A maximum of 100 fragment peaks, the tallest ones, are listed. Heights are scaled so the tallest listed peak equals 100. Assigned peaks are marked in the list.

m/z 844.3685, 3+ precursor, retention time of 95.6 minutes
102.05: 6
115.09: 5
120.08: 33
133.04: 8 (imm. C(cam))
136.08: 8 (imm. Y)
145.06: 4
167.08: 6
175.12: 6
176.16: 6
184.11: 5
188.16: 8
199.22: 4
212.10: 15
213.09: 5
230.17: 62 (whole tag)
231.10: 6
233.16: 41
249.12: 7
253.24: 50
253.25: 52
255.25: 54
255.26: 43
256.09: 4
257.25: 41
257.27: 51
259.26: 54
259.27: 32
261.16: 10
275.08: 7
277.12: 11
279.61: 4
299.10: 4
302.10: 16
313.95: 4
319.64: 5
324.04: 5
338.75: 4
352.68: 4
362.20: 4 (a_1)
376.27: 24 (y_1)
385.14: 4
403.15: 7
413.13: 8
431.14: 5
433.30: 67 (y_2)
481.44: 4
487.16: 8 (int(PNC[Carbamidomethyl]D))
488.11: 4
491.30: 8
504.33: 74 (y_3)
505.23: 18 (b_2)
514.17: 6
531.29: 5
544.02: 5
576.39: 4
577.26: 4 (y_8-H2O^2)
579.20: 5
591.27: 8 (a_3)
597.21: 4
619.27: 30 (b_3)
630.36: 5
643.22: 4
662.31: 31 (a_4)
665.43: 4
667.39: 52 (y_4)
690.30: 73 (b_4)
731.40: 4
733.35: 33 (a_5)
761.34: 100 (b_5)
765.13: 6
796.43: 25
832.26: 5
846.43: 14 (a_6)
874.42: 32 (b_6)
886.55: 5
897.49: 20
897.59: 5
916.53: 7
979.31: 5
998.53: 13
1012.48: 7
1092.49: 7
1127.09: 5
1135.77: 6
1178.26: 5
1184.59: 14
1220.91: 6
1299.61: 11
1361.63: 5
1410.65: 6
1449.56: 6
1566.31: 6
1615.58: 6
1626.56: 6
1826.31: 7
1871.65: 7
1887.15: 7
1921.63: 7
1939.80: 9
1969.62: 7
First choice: [TMT6plex]-C[Carbamidomethyl]DNAALPNC[Carbamidomethyl]DC[Carbamidomethyl]NDDYAGK[TMT6plex]
Posterior probability: 99%
Mods: a TMT 6/10/11-plex tag on the N-terminus, carbamidomethylation on C1, carbamidomethylation on C9, carbamidomethylation on C11 and a TMT 6/10/11-plex tag on K18
Chemical formula: C96[13C]8H161N27[15N]2O38S3
Calculated monoisotopic mass: 2530.0929 Da
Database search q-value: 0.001
Taxon: Mytilus galloprovincialis
Order not shown by the fragments: C1-D2, P7-D14

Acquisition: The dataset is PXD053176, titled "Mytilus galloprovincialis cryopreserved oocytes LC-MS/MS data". The material is from Mytilus galloprovincialis. Recorded for this sample: material: oocytes; multiplexed conditions: seawater control, DMSO 1.5 M, ethylene glycol 1.5 M, each cryoprotectant with flash freezing or monitored slow freezing; fraction: 1. The protease here was trypsin. The instrument was LTQ Orbitrap Elite.